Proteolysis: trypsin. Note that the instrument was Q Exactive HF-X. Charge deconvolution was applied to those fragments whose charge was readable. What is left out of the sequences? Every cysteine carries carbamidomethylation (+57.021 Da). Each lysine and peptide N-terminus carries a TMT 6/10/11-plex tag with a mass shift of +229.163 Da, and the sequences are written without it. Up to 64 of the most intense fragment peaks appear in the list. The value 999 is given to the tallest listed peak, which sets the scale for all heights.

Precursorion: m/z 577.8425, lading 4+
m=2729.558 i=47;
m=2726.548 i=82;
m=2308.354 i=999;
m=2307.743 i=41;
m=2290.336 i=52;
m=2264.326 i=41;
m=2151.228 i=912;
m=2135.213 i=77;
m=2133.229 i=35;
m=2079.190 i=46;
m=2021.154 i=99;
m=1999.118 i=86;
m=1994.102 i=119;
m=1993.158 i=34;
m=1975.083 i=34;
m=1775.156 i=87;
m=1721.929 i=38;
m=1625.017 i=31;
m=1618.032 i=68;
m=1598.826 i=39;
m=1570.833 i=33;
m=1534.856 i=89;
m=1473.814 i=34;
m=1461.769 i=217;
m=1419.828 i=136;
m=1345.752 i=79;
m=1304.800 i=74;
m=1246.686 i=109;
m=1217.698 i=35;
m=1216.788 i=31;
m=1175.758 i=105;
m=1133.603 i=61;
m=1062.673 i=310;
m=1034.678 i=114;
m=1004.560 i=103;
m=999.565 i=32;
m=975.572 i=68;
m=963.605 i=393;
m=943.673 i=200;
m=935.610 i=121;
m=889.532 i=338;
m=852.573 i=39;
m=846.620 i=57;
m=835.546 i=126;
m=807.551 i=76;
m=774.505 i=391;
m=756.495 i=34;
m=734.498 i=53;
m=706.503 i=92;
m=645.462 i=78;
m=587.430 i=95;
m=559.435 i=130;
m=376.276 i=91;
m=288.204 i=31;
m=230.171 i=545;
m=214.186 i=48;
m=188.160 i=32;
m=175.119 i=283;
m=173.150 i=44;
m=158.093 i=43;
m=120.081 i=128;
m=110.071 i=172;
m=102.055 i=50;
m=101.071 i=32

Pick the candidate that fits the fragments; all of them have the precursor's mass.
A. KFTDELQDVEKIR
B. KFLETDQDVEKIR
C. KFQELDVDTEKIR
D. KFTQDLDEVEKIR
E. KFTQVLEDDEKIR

E - KFTQVLEDDEKIR. Matched fragment ions of the b and y series: 11 for A, 10 for B, 9 for C, 13 for D and 21 for E.

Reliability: 99%
Annotated peaks: {"immonium Q": 101.071, "immonium E": 102.055, "immonium F": 120.081, "y1-NH3": 158.093, "y1": 175.119, "intact tag": 230.171, "y2": 288.204, "a1": 559.435, "b1": 587.430, "y3": 645.462, "a2": 706.503, "b2": 734.498, "y4-H2O": 756.495, "y4": 774.505, "a3": 807.551, "b3": 835.546, "y5": 889.532, "a4": 935.610, "b4": 963.605, "y6": 1004.560, "a5": 1034.678, "b5": 1062.673, "y7": 1133.603, "b6": 1175.758, "y8": 1246.686, "b7": 1304.800, "y9": 1345.752, "b8": 1419.828, "y10": 1473.814, "b9": 1534.856, "y12": 1721.929, "a11": 1993.158, "b11": 2021.154, "parent": 2308.354}